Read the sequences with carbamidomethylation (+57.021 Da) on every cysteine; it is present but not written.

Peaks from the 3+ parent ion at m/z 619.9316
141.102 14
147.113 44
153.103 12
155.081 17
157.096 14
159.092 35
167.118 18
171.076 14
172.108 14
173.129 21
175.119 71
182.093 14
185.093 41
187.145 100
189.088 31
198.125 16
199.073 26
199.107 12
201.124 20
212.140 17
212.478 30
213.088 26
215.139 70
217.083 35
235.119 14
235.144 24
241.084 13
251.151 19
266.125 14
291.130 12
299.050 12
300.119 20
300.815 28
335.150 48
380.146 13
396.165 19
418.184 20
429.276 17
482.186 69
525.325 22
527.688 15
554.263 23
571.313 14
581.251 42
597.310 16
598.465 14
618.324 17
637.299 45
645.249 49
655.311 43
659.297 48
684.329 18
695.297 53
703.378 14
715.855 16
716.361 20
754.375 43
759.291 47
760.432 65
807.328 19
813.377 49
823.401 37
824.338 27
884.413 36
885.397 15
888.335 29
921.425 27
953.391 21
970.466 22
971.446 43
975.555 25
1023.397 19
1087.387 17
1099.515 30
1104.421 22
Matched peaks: 175.119 y1 | 335.150 y2 | 380.146 y5++ | 482.186 y3 | 554.263 b4 | 581.251 y4-CH4SO | 637.299 b5-H2O | 645.249 y4 | 655.311 b5 | 695.297 y5-CH4SO | 754.375 b6 | 759.291 y5 | 823.401 b7-H2O | 824.338 y6-CH4SO | 888.335 y6 | 970.466 b8 | 1087.387 y8-NH3 | 1099.515 b9 | 1104.421 y8
Proposed peptides:
1) KFDYTVSEENYM[Oxidation]CR: 99%
Mods: oxidation on M12
Elemental formula: C79H116N20O28S2
Error: +1.1 ppm
Share of listed intensity explained: 35%
From protein: Glucosamine 6-phosphate N-acetyltransferase (Gnpnat1, A6KDZ8)
Precursor neutral mass: 1856.773 Da
Order not shown by the fragments: K1-Y4, S7-E8

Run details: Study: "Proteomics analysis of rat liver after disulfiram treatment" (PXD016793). The sample under study is from Rattus norvegicus. Sample conditions: strain: Sprague-Dawley; material: liver; treatment: none (standard diet alone); dose: 0 mg/kg body weight; medium: standard diet; time: 12 weeks. Proteins were subjected to digestion with trypsin. Fragment spectra were generated by HCD and measured on Q Exactive.